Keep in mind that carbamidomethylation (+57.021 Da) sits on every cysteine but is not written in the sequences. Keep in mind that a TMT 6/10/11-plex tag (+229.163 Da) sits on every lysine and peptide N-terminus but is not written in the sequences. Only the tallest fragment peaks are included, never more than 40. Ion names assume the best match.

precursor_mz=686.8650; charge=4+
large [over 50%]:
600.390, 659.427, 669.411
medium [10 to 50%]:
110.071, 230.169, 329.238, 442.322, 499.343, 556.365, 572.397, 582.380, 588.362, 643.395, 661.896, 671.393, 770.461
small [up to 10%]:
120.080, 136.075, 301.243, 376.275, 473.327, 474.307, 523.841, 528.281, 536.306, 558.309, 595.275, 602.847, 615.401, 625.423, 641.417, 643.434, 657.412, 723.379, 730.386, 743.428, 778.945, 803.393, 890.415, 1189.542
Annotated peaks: 230.169 intact tag | 376.275 y1 | 558.309 b4 | 643.395 a5 | 671.393 b5 | 723.379 y10^2 | 770.461 b6 | 803.393 y11^2
Peptide call: DVGGIVLANACGPCIGQWDRK (confidence 90%)
Elemental formula: C113[13C]8H196N32[15N]2O34S2
Theoretical neutral mass: 2743.4304 Da
Mass error: +0.2 ppm
Share of listed intensity explained: 15%
Bonds covered: 6 of 20
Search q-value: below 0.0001
Protein: Aconitate hydratase, mitochondrial (Aco2, Q99KI0)
Location: 438-458
Precursor neutral mass: 2743.431 Da
Order taken from the database: D1-G4, L7-A10, G12-R20

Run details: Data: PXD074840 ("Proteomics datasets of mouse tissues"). Origin (species): Mus musculus. Proteolysis was carried out with trypsin. Instrument: Orbitrap Exploris 240 (fragmentation by HCD).